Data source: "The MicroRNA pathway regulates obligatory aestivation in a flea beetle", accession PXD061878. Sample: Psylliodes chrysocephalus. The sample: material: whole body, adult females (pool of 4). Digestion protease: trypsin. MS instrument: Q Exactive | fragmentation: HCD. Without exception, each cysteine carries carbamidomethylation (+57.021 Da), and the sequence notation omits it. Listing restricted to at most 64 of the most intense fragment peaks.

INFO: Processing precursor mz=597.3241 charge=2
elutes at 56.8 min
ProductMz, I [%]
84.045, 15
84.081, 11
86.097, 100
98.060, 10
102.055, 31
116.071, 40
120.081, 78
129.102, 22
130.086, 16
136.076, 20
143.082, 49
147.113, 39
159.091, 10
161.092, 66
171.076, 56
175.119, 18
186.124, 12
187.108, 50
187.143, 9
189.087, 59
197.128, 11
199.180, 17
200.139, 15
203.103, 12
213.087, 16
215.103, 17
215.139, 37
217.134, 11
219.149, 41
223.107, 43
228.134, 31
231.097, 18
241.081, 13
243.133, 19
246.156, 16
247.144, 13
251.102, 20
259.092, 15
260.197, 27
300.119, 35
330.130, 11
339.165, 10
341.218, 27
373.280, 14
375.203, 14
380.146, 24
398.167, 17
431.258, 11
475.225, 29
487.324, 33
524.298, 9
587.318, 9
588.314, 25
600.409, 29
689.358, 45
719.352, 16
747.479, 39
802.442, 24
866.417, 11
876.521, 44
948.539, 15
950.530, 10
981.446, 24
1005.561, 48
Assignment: STEEFLNILK
Chance of being right: 99%
PTMs: none | Formula: C54H88N12O18 | Calculated monoisotopic mass: 1192.6340 Da | Error: -0.3 ppm | Explained intensity: 56% | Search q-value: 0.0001 | Protein: Uncharacterized protein (PSYICH_LOCUS438, A0A9P0CI15) | Position in protein: 212-221 | Observed mass: 1192.634 Da
What each peak is:
147.11: y1
260.20: y2
373.28: y3
487.32: y4
600.41: y5
747.48: y6
876.52: y7
1005.56: y8
189.09: b2
129.10: y1-H2O
130.09: y1-NH3
171.08: b2-H2O
300.12: b3-H2O
161.09: a2
588.31: precursor-H2O(2+)
200.14: internal-LN-CO
203.10: internal-TE-CO
213.09: internal-TE-H2O
228.13: internal-LN
231.10: internal-TE
241.08: internal-EE-H2O
259.09: internal-EE
341.22: internal-LNI
375.20: internal-FLN
84.05: immonium E-H2O
84.08: immonium K-NH3
86.10: immonium L/I
102.06: immonium E
120.08: immonium F